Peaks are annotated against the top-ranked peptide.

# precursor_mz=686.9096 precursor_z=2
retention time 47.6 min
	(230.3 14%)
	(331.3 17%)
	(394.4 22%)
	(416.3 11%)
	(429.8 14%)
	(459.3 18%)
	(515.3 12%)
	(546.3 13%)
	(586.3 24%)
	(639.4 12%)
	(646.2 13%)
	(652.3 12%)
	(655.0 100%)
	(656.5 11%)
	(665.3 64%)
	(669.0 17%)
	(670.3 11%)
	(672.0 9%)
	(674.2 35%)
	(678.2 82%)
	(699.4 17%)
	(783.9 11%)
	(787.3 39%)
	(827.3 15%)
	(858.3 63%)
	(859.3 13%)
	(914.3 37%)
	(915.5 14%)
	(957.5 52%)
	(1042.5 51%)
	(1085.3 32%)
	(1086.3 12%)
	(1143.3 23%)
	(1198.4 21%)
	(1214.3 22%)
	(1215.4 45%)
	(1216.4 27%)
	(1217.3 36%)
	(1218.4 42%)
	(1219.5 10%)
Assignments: y3 = 416.3, y4 = 515.3, y5 = 586.3, y6 = 699.4, y7 = 827.3, y8 = 914.3, y9 = 1042.5, b1 = 331.3, b2 = 459.3, b3 = 546.3, b4 = 674.2, b5 = 787.3, b6 = 858.3, b7 = 957.5, b8 = 1085.3, b9 = 1198.4, a4 = 646.2, p-H2O++ = 678.2, b6 13C = 859.3, b8 13C = 1086.3
Putative peptide: (tmt)-TQSQLAVQIR
How sure: firm, 99%
Elemental formula: C56[13C]4H106N17[15N]O18; Monoisotopic mass: 1371.8037 Da; Explained intensity: 53%; Bonds covered: 9 of 9; Source protein: Serine protease HTRA2, mitochondrial (HTRA2, O43464); Residues: 433-442; Species: Homo sapiens

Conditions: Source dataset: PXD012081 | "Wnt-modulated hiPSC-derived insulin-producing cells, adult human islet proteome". Derived from Homo sapiens. Digestion: trypsin. Note that the data were acquired on Orbitrap Fusion with CID fragmentation. Low-resolution MS/MS; allow 0.5 m/z on fragment masses.